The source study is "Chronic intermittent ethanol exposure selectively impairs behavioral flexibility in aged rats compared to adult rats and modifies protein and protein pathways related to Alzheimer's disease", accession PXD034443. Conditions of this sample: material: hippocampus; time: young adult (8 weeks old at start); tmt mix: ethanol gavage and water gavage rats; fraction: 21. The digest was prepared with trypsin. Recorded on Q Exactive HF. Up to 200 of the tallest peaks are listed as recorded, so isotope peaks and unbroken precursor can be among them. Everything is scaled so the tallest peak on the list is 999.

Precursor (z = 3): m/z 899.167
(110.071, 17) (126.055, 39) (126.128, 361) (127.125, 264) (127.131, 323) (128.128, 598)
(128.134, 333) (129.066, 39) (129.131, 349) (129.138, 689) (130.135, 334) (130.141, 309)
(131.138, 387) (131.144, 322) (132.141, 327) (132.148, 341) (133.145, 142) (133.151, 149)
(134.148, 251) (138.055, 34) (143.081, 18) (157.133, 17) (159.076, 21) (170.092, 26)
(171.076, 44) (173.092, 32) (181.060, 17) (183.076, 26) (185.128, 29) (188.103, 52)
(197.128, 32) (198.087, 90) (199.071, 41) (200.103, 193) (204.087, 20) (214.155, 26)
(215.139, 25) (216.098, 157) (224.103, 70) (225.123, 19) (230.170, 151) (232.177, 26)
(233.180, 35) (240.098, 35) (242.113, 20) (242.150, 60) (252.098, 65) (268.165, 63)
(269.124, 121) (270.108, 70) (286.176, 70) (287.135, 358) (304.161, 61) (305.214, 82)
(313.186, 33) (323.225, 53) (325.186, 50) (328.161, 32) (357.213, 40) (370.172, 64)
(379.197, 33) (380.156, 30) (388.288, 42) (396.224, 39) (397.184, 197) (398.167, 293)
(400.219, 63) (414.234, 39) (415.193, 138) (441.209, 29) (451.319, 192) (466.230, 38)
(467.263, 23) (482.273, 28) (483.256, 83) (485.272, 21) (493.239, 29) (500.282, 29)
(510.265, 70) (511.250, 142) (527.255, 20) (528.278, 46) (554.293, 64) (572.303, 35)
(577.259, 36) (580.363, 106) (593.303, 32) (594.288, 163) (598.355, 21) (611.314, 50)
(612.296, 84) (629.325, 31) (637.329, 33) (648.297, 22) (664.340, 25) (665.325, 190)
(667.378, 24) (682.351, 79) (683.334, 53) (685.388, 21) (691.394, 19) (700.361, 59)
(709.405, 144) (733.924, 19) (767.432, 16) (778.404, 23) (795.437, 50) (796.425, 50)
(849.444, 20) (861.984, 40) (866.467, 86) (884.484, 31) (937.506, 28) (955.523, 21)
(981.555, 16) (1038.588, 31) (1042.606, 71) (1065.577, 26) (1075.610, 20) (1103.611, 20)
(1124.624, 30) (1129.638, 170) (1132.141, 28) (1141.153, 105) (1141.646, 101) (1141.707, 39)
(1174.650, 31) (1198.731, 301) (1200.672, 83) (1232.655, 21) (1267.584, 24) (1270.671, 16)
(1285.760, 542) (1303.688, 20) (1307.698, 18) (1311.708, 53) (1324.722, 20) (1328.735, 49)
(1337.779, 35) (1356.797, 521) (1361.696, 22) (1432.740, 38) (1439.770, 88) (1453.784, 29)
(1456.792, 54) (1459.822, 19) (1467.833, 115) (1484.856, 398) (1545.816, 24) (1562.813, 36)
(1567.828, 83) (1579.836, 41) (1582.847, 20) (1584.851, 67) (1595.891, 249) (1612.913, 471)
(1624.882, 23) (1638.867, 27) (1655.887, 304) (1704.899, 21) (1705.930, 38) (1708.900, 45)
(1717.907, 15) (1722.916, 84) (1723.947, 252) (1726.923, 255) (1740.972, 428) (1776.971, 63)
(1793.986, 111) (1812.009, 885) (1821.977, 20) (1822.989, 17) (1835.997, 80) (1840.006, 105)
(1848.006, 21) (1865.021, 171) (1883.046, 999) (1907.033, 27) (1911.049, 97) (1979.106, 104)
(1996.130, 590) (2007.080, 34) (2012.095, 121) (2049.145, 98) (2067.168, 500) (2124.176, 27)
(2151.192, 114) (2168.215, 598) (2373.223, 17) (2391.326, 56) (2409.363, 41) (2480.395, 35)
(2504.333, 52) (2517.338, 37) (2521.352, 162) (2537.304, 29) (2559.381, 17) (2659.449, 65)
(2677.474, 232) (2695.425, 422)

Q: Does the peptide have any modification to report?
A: Yes, this peptide has a TMTpro tag on K17 and a TMTpro tag on K20.

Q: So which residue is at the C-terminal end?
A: That is lysine (K).

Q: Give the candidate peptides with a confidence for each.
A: QSAQLTALAAQQQASGK[TMTpro]EEK[TMTpro]
Est. probability: 0.99

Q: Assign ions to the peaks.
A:
126.128: reporter ion
127.125: reporter ion
127.131: reporter ion
128.128: reporter ion
128.134: reporter ion
129.131: reporter ion
129.138: reporter ion
130.135: reporter ion
130.141: reporter ion
131.138: reporter ion
131.144: reporter ion
132.141: reporter ion
132.148: reporter ion
133.145: reporter ion
133.151: reporter ion
134.148: reporter ion
143.081: internal-AA
157.133: internal-AL-CO
159.076: internal-SA
173.092: internal-TA
185.128: internal-AL
188.103: a2
197.128: internal-LT-H2O
198.087: b2-H2O
199.071: b2-NH3
200.103: internal-AQ
214.155: internal-QL-CO
215.139: internal-LT
216.098: b2
242.150: internal-QL
268.165: internal-LTA-H2O
269.124: b3-H2O
270.108: b3-NH3
286.176: internal-LTA
287.135: b3
305.214: cleaved tag
313.186: internal-AQL
328.161: internal-AQQ
357.213: internal-TALA
397.184: b4-H2O
398.167: b4-NH3
400.219: internal-SAQL
414.234: internal-AQLT
415.193: b4
451.319: y1
500.282: a5
510.265: b5-H2O
511.250: b5-NH3
528.278: b5
580.363: y2
611.314: b6-H2O
612.296: b6-NH3
629.325: b6
682.351: b7-H2O
683.334: b7-NH3
691.394: y3-H2O
700.361: b7
709.405: y3
733.924: y8-H2O 2+
795.437: b8-H2O
796.425: b8-NH3
861.984: y10-H2O 2+
866.467: b9-H2O
884.484: b9
937.506: b10-H2O
955.523: b10
1065.577: b11-H2O
1075.610: y15-H2O 2+
1132.141: y16-H2O 2+
1141.153: y16 2+
1141.646: y16 2+ M+1
1141.707: y4
1198.731: y5
1285.760: y6
1356.797: y7
1467.833: y8-NH3
1484.856: y8
1595.891: y9-NH3
1612.913: y9
1723.947: y10-NH3
1740.972: y10
1793.986: y11-H2O
1812.009: y11
1865.021: y12-H2O
1883.046: y12
1979.106: y13-NH3
1996.130: y13
2049.145: y14-H2O
2067.168: y14
2151.192: y15-NH3
2168.215: y15
2409.363: y17
2480.395: y18

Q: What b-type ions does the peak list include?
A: b2, b3, b4, b5, b6, b7, b9 and b10.